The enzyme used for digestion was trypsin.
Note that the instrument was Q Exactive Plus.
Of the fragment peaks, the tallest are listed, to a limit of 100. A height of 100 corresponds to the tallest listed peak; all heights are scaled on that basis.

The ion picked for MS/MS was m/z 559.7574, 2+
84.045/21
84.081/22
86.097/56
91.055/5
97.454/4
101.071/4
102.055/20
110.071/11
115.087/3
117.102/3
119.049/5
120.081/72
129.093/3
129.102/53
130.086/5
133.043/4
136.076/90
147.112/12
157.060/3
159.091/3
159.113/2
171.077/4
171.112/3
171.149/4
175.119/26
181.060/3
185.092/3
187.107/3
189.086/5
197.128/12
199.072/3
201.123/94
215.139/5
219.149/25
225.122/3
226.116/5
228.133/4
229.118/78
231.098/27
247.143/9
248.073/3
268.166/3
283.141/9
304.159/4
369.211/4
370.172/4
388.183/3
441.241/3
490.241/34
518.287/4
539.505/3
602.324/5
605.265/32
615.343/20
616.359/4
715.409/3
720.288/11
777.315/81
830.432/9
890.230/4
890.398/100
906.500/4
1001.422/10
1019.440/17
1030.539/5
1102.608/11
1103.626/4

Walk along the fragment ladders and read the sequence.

With m/z 559.7574 and charge 2+, the precursor has a neutral mass of 1117.500 Da.

y series | from C-terminus | start H2O + H+ (19.018):
y1 175.119: +156.101 = R
y2 304.159: +129.040 = E
y3 490.241: +186.082 = W
y4 605.265: +115.024 = D
y5 720.288: +115.023 = D
y6 777.315: +57.027 = G
y7 890.398: +113.083 = L/I
y8 1019.440: +129.042 = E
From the final y ion to the full peptide (MH+): 99.07 = V

Assigned peptide VELGDDWER, theoretical mass 1117.504 Da. The masses do not tell L from I, so that choice is not read from the ladders.

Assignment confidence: 99%
Peak identities: E-H2O immonium 84.045 | L/I immonium 86.097 | E immonium 102.055 | W immonium 159.091 | internal LG 171.112 | y1 175.119 | a2 201.123 | b2 229.118 | y2 304.159 | y3 490.241 | y4 605.265 | y5 720.288 | y6 777.315 | y7 890.398 | y8-H2O 1001.422 | y8 1019.440